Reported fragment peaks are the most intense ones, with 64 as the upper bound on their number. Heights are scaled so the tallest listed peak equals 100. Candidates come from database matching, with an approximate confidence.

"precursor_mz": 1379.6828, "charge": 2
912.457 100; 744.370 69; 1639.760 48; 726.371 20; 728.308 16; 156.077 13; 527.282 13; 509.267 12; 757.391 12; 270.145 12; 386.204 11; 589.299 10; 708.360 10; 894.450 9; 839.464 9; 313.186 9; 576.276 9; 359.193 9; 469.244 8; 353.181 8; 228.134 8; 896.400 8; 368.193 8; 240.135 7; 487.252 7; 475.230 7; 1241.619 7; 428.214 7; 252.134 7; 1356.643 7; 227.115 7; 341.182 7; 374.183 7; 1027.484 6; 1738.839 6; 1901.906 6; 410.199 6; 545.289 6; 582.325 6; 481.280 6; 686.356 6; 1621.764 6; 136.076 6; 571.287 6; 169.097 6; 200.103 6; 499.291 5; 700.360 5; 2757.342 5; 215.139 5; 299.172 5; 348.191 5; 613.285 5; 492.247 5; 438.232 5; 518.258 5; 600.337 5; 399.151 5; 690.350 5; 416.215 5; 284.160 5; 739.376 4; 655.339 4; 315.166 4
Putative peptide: GSITSVQAIYVPADDLTDPAPATTFAH
Reliability: confident
Could also be: none close
Theoretical neutral mass: 2757.3497 Da
Precursor error: +0.5 ppm
Intensity explained: 76%
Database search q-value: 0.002
Neutral mass: 2757.351 Da
Cleavage: one end was not made by the enzyme
Peaks accounted for: 912.457 -> y9, 744.370 -> y7, 1639.760 -> y16, 726.371 -> b8-H2O, 156.077 -> y1, 527.282 -> b6-H2O, 270.145 -> internal PAT, 386.204 -> internal SVQA, 589.299 -> internal PATTFA, 894.450 -> y9-H2O, 839.464 -> b9-H2O, 313.186 -> internal QAI, 576.276 -> y5, 359.193 -> b4, 228.134 -> internal VQ, 240.135 -> b3-H2O, 475.230 -> y4, 1241.619 -> y12, 428.214 -> b5-H2O, 252.134 -> internal PAT-H2O, 1356.643 -> y13, 227.115 -> y2, 341.182 -> b4-H2O, 374.183 -> y3, 1027.484 -> y10, 1738.839 -> y17, 1901.906 -> y18, 545.289 -> b6, 1621.764 -> y16-H2O, 136.076 -> imm Y, 169.097 -> internal PA, 200.103 -> internal QA, 215.139 -> internal IT, 299.172 -> internal VQA, 348.191 -> internal AIY, 613.285 -> internal PADDLT, 438.232 -> internal PAPAT, 518.258 -> internal PATTF, 399.151 -> internal PADD, 416.215 -> internal TSVQ, 655.339 -> b7-H2O, 315.166 -> internal SVQ

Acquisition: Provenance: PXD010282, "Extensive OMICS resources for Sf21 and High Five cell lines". Species in the dataset: Spodoptera frugiperda and Trichoplusia ni. Sample conditions: strain: Sf21; material: cells; extract: tryptic peptides, high pH reversed-phase prefractionated; method: MaxQuant Andromeda peak list, HCD FTMS. The digesting enzyme was trypsin. Multiply charged fragments may be listed at their singly charged m/z, since the data were charge-deconvoluted.